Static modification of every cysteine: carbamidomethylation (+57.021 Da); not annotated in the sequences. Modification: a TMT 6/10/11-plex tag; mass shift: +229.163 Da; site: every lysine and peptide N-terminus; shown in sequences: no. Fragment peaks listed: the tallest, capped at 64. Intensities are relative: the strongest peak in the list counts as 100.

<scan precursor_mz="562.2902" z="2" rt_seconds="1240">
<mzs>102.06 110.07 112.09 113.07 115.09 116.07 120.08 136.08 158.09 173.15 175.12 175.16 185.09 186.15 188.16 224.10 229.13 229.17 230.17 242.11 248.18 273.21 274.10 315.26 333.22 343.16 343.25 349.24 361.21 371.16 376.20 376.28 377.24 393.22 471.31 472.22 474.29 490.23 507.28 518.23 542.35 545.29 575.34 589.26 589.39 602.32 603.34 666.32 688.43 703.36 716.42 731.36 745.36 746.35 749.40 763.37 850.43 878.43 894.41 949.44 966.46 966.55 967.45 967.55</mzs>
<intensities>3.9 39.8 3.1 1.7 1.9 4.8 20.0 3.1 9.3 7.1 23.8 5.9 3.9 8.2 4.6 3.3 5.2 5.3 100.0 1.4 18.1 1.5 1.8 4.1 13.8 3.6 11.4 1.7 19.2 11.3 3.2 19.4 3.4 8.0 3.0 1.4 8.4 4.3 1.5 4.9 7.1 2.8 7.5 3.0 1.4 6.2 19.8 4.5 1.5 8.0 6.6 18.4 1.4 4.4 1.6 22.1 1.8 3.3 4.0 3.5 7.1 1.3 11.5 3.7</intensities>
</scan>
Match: MPSGEFAR
Conf.: confident
Could also be: none found
Theoretical neutral mass: 1122.5695 Da; Intensity explained: 56%; Cleavages seen: 7 of 7; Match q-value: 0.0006; Organism: Danio rerio; Order taken from the database: none
Fragment assignments: 175.12 y1; 393.22 y3; 666.32 y6; 763.37 y7; 361.21 b1; 545.29 b3; 602.32 b4; 731.36 b5; 878.43 b6; 158.09 y1-NH3; 229.13 y2-NH3; 376.20 y3-NH3; 745.36 y7-H2O; 746.35 y7-NH3; 333.22 a1; 703.36 a5; 850.43 a6; 224.10 internal PSG-H2O; 242.11 internal PSG; 274.10 internal SGE; 371.16 internal PSGE; 518.23 internal PSGEF; 589.26 internal PSGEFA; 102.06 imm E; 112.09 imm R-NH3; 120.08 imm F; 230.17 cleaved tag

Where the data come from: The sample under study is from Danio rerio. Conditions of this sample: material: testis; time: 21 days exposure. Digested with trypsin. The mass spectrometer was Q Exactive.